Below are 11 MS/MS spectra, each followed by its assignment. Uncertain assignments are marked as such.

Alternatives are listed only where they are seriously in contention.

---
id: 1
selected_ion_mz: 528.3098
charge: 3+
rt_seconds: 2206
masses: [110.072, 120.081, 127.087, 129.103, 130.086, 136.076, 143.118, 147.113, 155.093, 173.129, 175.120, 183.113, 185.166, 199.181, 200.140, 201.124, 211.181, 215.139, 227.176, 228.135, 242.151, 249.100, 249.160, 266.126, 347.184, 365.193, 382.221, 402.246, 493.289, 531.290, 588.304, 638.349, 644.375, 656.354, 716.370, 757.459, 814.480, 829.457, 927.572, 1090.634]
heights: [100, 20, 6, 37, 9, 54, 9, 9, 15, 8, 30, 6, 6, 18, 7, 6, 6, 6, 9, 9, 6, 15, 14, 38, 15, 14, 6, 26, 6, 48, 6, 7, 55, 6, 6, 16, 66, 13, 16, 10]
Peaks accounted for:
110.072 Imm-H
814.480 y7
644.375 y5
136.076 Imm-Y
531.290 y4
266.126 b2
175.120 y1
402.246 y3
199.181 internal LL-CO
757.459 y6
927.572 y8
347.184 b3-H2O
249.100 b2-NH3
365.193 b3
1090.634 y9
227.176 internal LL
228.135 internal QV
200.140 internal QV-CO
638.349 b5-H2O
493.289 b4
656.354 b5
Interpretation: HQVKYLGLLENLR
Est. probability: 99%
Modified residues: none | Share of listed intensity explained: 74% | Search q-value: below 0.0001 | Observed mass: 1581.908 Da | Residues the ladder does not order: H1-Q2, N11-L12

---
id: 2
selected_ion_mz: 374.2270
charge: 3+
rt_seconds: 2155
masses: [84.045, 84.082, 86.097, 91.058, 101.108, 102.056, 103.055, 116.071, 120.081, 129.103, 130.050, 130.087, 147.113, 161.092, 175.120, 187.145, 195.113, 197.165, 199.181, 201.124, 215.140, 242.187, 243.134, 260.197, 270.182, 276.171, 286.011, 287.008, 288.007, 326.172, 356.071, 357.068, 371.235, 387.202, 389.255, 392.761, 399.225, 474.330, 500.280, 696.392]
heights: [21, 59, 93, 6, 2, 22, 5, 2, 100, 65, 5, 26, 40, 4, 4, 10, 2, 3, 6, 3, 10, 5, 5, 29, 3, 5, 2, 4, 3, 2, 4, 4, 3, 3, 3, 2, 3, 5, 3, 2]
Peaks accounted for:
120.081 Imm-F
86.097 Imm-L/I
129.103 y1-H2O
84.082 Imm-K-NH3
147.113 y1
260.197 y2
130.087 y1-NH3
102.056 Imm-E
84.045 Imm-E-H2O
187.145 y3++
215.140 internal TL
242.187 y2-H2O
474.330 y4
243.134 internal EI
101.108 a1
Interpretation: KEIFETLIK
Est. probability: 99%
Modified residues: none | Share of listed intensity explained: 85% | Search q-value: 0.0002 | Observed mass: 1119.659 Da | Residues the ladder does not order: K1-E5

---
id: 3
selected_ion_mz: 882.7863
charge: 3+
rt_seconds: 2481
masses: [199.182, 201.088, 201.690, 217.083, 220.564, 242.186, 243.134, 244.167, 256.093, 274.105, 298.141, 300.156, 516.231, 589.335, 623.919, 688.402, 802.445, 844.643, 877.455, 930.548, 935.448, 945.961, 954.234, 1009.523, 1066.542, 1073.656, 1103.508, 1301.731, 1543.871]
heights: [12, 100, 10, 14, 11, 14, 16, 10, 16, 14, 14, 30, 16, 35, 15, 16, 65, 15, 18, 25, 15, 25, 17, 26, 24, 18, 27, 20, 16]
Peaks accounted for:
201.088 b2
802.445 y7
589.335 y5
300.156 b3
1103.508 b10
1009.523 y17++
930.548 y8
1301.731 y11
516.231 b5
688.402 y6
243.134 internal EL
217.083 internal SE
242.186 y2-H2O
Interpretation: AEVSELKC[Propionamide]GDLEEELKNVTNNLK
Est. probability: 90%
Modified residues: propionamide on C8 | Share of listed intensity explained: 62% | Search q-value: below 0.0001 | Observed mass: 2645.337 Da | Residues the ladder does not order: A1-E2, S4-E5, K7-D10, L11-E12, E13-L15, T19-K23

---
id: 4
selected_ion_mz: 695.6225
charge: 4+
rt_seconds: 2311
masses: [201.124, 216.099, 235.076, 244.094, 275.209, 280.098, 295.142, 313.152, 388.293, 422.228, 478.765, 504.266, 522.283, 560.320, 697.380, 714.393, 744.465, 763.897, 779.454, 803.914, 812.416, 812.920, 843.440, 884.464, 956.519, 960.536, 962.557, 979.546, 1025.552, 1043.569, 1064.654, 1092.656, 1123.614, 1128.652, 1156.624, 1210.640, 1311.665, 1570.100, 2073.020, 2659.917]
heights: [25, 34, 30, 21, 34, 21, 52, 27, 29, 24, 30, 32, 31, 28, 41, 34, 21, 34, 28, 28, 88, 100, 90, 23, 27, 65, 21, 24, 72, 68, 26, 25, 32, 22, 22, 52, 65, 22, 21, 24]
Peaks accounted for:
812.920 y14++ iso1
843.440 b7
812.416 y14++
1025.552 b9-H2O
1043.569 b9
960.536 y8
1311.665 y11
295.142 internal PSQ-H2O
1210.640 y10
697.380 b6-NH3
216.099 internal SQ
714.393 b6
763.897 y13++
275.209 y2
504.266 b4
1123.614 y9
522.283 b9++
235.076 b2
478.765 b8++
388.293 y3
803.914 y14-NH3++
313.152 internal PSQ
956.519 b8
201.124 internal LS
422.228 b7++
1128.652 a10
1156.624 b10
744.465 y6
244.094 internal EN
Interpretation: SM[Oxidation]LRPLELSLPSQTSYSENEILKK
Est. probability: 99%
Modified residues: oxidation on M2 | Share of listed intensity explained: 82% | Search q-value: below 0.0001 | Observed mass: 2778.461 Da | Residues the ladder does not order: S1-M2, L3-R4, P5-L6, S12-Q13, S17-E18, N19-I21

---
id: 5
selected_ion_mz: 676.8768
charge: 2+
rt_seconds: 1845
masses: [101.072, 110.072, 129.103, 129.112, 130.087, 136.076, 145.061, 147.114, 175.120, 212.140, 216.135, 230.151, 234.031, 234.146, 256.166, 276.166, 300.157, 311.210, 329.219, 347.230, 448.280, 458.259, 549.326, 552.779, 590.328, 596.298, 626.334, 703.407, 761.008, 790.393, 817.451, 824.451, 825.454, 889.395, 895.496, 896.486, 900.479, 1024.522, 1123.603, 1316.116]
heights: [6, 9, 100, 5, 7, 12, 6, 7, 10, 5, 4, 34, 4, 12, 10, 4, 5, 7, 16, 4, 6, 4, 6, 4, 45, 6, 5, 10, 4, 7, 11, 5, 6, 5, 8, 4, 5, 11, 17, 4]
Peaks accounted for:
129.103 y1-H2O
230.151 b2
1123.603 y10
329.219 b3
234.146 y2
1024.522 y9
895.496 y8
147.114 y1
311.210 b3-H2O
130.087 y1-NH3
448.280 y4
101.072 Imm-Q
549.326 y5
212.140 b2-H2O
300.157 internal VEA
824.451 y7
216.135 y2-H2O
347.230 y3
458.259 b4
Interpretation: TKVEAFQTTISK
Est. probability: 99%
Modified residues: none | Share of listed intensity explained: 60% | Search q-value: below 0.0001 | Observed mass: 1351.739 Da | Residues the ladder does not order: T1-K2, F6-Q7

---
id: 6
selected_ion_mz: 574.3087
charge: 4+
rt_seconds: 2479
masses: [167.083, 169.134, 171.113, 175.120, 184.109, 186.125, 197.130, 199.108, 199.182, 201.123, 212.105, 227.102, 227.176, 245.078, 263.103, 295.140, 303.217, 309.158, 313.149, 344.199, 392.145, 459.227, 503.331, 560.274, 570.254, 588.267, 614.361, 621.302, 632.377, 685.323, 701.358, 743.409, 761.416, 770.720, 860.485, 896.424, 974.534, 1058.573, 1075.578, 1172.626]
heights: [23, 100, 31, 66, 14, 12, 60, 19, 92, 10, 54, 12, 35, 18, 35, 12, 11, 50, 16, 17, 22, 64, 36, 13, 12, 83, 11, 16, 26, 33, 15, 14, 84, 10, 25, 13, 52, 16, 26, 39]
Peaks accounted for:
199.182 a2
761.416 y6
588.267 internal PVFDE
175.120 y1
459.227 internal PVFD
974.534 y8
309.158 internal PPN
1172.626 y10
503.331 y4
227.176 b2
685.323 internal PVFDEP
632.377 y5
1075.578 y9
860.485 y7
392.145 internal FDE
344.199 internal PVF
313.149 internal NPT
621.302 internal PPNPTN
743.409 y6-H2O
295.140 internal NPT-H2O
303.217 y2
614.361 y5-H2O
Interpretation: ILPVFDEPPNPTNVEESLKR
Est. probability: 99%
Modified residues: none | Share of listed intensity explained: 64% | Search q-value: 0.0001 | Observed mass: 2293.206 Da | Residues the ladder does not order: P3-N10, S17-L18

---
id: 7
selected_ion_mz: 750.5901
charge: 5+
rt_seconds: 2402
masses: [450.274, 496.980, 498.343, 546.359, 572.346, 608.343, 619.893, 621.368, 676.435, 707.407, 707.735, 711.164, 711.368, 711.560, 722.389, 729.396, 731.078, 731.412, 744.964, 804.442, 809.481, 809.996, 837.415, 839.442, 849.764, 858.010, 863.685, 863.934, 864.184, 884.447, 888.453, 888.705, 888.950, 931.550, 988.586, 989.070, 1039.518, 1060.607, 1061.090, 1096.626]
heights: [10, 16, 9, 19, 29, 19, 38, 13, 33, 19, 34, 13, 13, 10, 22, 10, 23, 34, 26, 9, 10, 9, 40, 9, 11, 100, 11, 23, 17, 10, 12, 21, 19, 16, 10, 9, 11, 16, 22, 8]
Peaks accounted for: -
Interpretation: unidentified
Observed mass: 3747.914 Da

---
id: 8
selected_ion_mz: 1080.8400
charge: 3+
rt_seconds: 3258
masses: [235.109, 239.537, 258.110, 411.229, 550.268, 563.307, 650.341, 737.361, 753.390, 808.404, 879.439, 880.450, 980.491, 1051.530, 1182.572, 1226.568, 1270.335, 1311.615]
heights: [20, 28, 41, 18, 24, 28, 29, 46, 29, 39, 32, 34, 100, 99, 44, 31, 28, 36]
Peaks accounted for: -
Interpretation: unidentified
Observed mass: 3239.498 Da

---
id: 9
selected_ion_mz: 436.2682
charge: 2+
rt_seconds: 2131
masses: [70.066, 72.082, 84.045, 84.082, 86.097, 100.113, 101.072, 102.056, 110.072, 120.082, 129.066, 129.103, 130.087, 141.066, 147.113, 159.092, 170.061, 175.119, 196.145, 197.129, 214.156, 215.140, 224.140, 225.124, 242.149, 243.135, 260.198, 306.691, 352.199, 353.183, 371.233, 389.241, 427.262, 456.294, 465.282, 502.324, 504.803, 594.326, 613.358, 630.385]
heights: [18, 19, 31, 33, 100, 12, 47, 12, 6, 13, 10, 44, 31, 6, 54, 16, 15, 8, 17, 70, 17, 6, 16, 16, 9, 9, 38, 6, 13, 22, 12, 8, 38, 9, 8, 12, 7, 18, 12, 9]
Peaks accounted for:
86.097 Imm-L/I
147.113 y1
101.072 a1
129.103 y1-H2O
260.198 y2
427.262 precursor-H2O++
84.082 Imm-K-NH3
84.045 Imm-E-H2O
130.087 y1-NH3
353.183 b3-NH3
594.326 b5-H2O
214.156 a2
224.140 b2-H2O
225.124 b2-NH3
352.199 b3-H2O
371.233 y3-H2O
502.324 y4
613.358 y5-NH3
102.056 Imm-E
242.149 b2
243.135 internal LE
630.385 y5
389.241 y3
465.282 b4-H2O
215.140 internal LE-CO
306.691 y5-H2O++
Interpretation: QLQLELK
Est. probability: 90%
Modified residues: none | Share of listed intensity explained: 73% | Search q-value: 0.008 | Observed mass: 870.522 Da | Residues the ladder does not order: Q1-L2

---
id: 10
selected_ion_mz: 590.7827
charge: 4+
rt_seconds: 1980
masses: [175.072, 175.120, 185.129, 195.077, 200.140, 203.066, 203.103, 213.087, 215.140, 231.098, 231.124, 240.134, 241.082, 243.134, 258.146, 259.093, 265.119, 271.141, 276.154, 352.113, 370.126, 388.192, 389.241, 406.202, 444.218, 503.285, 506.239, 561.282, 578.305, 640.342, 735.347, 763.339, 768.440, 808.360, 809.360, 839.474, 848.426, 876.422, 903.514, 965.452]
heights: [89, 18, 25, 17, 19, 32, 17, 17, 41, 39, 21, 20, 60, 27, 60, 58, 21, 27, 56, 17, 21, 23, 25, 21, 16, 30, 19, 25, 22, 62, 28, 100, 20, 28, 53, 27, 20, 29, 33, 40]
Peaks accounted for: -
Interpretation: unassigned
Observed mass: 2359.102 Da

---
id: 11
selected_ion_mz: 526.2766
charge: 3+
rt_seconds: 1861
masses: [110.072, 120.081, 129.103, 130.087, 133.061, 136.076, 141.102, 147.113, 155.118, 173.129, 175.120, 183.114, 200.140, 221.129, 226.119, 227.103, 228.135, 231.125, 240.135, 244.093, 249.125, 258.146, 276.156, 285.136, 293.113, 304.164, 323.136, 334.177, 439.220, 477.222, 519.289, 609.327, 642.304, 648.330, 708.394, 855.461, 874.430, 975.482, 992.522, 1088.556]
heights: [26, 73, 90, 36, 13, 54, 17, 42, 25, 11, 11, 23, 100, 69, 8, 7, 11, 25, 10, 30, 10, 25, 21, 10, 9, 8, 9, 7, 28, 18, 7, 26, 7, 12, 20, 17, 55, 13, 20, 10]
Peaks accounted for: -
Interpretation: no peptide assigned
Observed mass: 1575.808 Da

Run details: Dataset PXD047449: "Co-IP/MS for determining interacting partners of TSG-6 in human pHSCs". Species of origin: Homo sapiens. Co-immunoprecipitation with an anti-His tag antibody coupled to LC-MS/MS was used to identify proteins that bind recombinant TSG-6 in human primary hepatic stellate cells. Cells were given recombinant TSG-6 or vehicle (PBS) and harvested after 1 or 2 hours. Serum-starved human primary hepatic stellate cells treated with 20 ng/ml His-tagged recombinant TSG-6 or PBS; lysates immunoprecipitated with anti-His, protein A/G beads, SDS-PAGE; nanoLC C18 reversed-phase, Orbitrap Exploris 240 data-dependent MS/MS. Conditions of this sample: material: primary hepatic stellate cells; treatment: vehicle (PBS); time: 1 h; extract: anti-His tag co-immunoprecipitation. Digested with trypsin. Fragmentation = HCD.